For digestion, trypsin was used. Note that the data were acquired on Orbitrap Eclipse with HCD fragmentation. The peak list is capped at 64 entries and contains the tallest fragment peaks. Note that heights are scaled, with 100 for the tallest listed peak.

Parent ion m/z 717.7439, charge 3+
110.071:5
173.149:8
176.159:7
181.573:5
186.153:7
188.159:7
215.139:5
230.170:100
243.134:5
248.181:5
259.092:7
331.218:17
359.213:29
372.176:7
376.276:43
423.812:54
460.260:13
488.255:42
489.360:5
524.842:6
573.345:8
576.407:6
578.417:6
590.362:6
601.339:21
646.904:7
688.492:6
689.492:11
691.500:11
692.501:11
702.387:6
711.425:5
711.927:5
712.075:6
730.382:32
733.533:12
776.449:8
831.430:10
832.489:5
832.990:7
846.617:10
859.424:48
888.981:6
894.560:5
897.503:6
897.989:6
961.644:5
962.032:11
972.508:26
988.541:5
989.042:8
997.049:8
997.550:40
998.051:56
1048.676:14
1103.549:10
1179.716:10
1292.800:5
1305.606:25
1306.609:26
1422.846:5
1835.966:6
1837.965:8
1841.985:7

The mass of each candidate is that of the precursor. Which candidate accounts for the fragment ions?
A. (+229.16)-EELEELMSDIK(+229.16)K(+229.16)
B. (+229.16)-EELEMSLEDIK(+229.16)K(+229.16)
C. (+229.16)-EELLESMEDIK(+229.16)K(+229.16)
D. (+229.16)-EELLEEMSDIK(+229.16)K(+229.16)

A.

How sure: very strong
Annotation: cleaved tag at 230.170; y3²⁺ at 423.812; b5 at 859.424; y1 at 376.276; b2 at 488.255; b4 at 730.382; b1 at 359.213; b9 isotope at 1306.609; b6 at 972.508; b9 at 1305.606; b3 at 601.339; a1 at 331.218; y5 at 1048.676; a2 at 460.260; y2 at 733.533; b7 at 1103.549; a5 at 831.430; y6 at 1179.716; y3 at 846.617; a3 at 573.345; internal ELE at 372.176; y7²⁺ at 646.904; internal EE at 259.092; y10²⁺ isotope at 832.990; y5²⁺ at 524.842; parent-NH3³⁺ at 712.075; a4 at 702.387; y6²⁺ at 590.362; internal EL at 243.134; y10²⁺ at 832.489; y8²⁺ isotope at 711.927; y8²⁺ at 711.425; y7 at 1292.800; y4 at 961.644; internal EL-CO at 215.139